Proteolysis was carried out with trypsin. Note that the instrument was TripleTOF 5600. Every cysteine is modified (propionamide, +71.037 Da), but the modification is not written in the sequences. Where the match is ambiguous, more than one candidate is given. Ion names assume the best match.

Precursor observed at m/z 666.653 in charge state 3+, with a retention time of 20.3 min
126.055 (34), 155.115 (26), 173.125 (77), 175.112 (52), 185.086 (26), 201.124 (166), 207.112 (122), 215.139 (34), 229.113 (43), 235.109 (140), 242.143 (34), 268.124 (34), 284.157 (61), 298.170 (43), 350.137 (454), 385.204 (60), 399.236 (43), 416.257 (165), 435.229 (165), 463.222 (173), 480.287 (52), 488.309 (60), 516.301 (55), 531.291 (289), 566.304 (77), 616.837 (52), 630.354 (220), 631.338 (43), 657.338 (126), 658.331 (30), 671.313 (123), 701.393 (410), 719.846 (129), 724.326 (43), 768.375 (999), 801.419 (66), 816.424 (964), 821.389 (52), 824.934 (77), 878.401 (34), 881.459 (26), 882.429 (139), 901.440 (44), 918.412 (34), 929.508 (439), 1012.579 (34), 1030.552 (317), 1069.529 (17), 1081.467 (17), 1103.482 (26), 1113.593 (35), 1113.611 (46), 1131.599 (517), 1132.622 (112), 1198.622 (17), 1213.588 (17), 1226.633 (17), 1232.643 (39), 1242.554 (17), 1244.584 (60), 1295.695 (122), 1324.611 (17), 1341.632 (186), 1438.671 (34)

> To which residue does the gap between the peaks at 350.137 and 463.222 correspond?
They sit 113.085 apart, and that matches leucine or isoleucine (L/I) (residue mass 113.084).

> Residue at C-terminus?
Residue: lysine (K).

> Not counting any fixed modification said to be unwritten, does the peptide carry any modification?
No reportable modification.

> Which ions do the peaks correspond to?
mz,ion
207.112,a2+
235.109,b2+
350.137,b3+
435.229,a4+
463.222,b4+
658.331,y5+
671.313,y11++
719.846,y12++
768.375,y13++
882.429,y15++
1244.584,y10+
1324.611,y11-NH3+
1341.632,y11+
1438.671,y12+

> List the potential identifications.
SFDIPPPPMDKDHPYNK (firm, 99%)
Looks chimeric with: VTTTLDAVDIQR [z=2] - b2+ 201.124, b5+ 516.301, y4+ 531.291, y6+ 701.393, y7+ 816.424, y8+ 929.508, y9+ 1030.552, y10+ 1131.599